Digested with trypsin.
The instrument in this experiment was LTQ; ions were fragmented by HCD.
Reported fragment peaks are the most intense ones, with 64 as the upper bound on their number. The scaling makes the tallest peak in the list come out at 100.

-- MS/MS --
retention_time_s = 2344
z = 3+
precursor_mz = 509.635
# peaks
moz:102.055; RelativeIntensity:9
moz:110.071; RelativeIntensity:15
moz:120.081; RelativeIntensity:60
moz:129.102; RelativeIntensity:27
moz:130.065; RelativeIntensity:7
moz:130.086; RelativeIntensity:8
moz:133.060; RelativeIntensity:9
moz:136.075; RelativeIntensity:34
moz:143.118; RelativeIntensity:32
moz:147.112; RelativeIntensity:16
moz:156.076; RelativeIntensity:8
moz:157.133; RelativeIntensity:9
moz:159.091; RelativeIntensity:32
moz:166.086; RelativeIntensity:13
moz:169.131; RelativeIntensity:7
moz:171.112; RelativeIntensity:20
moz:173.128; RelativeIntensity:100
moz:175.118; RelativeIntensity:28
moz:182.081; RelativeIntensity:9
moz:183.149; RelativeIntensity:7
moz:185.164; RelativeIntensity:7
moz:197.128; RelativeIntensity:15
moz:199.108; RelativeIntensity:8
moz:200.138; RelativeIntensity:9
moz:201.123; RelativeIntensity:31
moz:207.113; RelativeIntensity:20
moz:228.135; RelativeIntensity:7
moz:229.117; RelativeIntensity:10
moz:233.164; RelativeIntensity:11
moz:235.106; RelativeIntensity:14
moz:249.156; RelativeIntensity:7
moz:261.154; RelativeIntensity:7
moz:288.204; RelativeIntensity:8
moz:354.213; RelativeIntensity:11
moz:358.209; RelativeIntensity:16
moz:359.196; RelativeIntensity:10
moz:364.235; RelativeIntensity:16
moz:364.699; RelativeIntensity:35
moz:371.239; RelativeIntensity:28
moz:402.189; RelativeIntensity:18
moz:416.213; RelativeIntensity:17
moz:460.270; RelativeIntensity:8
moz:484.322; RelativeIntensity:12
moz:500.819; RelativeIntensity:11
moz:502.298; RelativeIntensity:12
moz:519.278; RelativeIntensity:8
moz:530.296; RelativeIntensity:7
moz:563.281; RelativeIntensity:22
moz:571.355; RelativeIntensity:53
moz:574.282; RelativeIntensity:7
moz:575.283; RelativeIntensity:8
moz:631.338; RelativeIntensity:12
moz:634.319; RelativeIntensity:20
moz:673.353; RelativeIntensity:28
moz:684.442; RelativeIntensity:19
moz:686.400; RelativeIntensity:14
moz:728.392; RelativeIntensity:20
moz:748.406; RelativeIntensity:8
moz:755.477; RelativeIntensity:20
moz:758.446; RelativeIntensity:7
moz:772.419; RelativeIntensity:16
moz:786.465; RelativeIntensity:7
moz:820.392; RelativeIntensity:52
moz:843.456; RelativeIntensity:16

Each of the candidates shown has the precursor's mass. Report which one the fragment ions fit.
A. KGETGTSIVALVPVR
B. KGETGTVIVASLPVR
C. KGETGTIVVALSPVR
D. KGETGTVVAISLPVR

Pick D, KGETGTVVAISLPVR. Matches among the b and y ions: 4 for A, 7 for B, 5 for C and 11 for D.

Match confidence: firm
Assignments:
| m/z | ion |
|---|---|
| 102.055 | imm. E |
| 175.118 | y1+ |
| 354.213 | y3-NH3+ |
| 371.239 | y3+ |
| 416.213 | b4+ |
| 484.322 | y4+ |
| 571.355 | y5+ |
| 574.282 | b6+ |
| 673.353 | b7+ |
| 684.442 | y6+ |
| 755.477 | y7+ |
| 772.419 | b8+ |
| 843.456 | b9+ |